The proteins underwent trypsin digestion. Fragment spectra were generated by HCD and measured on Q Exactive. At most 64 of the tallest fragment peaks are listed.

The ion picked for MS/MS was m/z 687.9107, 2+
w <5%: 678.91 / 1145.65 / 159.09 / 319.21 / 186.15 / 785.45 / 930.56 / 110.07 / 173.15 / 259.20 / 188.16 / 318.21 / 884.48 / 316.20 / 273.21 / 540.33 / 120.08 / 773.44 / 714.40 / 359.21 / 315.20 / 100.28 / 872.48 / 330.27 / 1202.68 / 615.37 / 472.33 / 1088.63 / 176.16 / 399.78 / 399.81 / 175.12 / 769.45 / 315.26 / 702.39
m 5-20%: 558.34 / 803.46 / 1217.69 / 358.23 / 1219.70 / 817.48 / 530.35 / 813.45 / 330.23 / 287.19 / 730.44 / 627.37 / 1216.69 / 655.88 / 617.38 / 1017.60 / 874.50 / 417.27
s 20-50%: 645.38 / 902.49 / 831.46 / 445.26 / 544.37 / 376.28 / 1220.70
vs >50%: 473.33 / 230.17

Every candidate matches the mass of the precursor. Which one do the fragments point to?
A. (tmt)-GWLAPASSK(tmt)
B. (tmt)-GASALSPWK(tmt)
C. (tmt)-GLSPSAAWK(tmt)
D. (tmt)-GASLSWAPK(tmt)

(tmt)-GASLSWAPK(tmt) (D).

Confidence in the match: very strong
Ions assigned: 473.33 y2, 230.17 cleaved tag, 645.38 b5, 902.49 b7, 831.46 b6, 445.26 b3, 544.37 y3, 376.28 y1, 558.34 b4, 803.46 a6, 358.23 b2, 817.48 y5, 530.35 a4, 813.45 b6-H2O, 330.23 a2, 287.19 b1, 730.44 y4, 627.37 b5-H2O, 617.38 a5, 1017.60 y7, 874.50 a7, 417.27 a3, 678.91 prec-H2O++, 159.09 Imm-W, 930.56 y6, 259.20 a1, 884.48 b7-H2O, 540.33 b4-H2O, 1088.63 y8